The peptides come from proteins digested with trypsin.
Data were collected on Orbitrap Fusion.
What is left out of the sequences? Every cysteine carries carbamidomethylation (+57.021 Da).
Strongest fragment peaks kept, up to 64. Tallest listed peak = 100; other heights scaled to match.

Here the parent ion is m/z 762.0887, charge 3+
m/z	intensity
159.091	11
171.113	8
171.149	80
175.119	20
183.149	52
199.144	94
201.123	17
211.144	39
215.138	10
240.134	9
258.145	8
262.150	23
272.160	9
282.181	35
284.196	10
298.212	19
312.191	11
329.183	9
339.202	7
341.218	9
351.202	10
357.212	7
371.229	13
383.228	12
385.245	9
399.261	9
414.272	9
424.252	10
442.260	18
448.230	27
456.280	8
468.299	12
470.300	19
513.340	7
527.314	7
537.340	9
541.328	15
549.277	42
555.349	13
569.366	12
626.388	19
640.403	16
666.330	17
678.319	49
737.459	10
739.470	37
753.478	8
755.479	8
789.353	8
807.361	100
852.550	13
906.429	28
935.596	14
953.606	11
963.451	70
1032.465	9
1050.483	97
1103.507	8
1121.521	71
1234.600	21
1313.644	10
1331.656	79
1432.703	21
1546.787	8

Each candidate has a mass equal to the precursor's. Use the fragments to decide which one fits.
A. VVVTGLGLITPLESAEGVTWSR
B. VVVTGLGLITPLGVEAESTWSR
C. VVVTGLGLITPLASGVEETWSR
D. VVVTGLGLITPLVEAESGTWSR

C - VVVTGLGLITPLASGVEETWSR.

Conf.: 99%
What each peak is:
159.091 Imm-W
171.113 internal-GL
171.149 a2
175.119 y1
183.149 internal-PL-CO
199.144 b2
201.123 internal-VT
211.144 internal-PL
215.138 internal-IT
240.134 internal-VTG-H2O
258.145 internal-VTG
262.150 y2
272.160 internal-TGL
282.181 internal-PLA
284.196 internal-LGL
298.212 b3
312.191 internal-ITP
329.183 internal-TGLG
341.218 internal-GLGL
357.212 internal-VVTG
371.229 internal-VTGL
383.228 internal-TPLA
385.245 internal-GLIT
399.261 b4
448.230 y3
456.280 b5
549.277 y4
569.366 b6
626.388 b7
666.330 y12(2+)
678.319 y5
739.470 b8
789.353 y6-H2O
807.361 y6
852.550 b9
906.429 y7
935.596 b10-H2O
953.606 b10
963.451 y8
1032.465 y9-H2O
1050.483 y9
1103.507 y10-H2O
1121.521 y10
1234.600 y11
1313.644 y12-H2O
1331.656 y12
1432.703 y13